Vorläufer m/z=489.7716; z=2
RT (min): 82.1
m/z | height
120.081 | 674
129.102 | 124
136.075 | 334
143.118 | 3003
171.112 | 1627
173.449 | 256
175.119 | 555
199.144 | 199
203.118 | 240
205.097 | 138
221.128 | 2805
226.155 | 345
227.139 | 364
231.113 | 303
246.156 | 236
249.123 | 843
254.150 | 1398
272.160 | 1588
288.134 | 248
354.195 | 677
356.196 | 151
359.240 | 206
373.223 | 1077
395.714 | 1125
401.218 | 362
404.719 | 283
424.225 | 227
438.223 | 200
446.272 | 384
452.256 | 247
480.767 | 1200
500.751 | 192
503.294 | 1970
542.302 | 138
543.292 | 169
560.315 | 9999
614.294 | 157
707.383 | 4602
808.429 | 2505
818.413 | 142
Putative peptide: GLTFGGSLAR
Reliability: 99%
Close rivals: n/a
Modifications: none | Theoretical neutral mass: 977.5294 Da | Precursor mass error: -0.8 ppm | Explained intensity: 90% | Backbone bonds with an ion: 8 of 9 | Stretches of unproven order: G1-L2
Annotated peaks: {"F immonium": 120.081, "a2": 143.118, "b2": 171.112, "y1": 175.119, "internal FG": 205.097, "internal TF-CO": 221.128, "internal TF-H2O": 231.113, "y2": 246.156, "internal TF": 249.123, "b3-H2O": 254.150, "b3": 272.160, "y7 2+": 354.195, "y3": 359.240, "y8-H2O 2+": 395.714, "b4-H2O": 401.218, "y8 2+": 404.719, "y4": 446.272, "y9-H2O 2+": 452.256, "p-H2O 2+": 480.767, "y5": 503.294, "y6-H2O": 542.302, "y6-NH3": 543.292, "y6": 560.315, "y7": 707.383, "y8": 808.429}

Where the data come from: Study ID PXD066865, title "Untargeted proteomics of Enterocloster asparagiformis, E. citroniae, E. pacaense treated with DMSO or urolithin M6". The sample: material: cell lysate; treatment: vehicle (DMSO); time: 4 h. Protein digestion was performed with trypsin. MS/MS acquired on Orbitrap Fusion.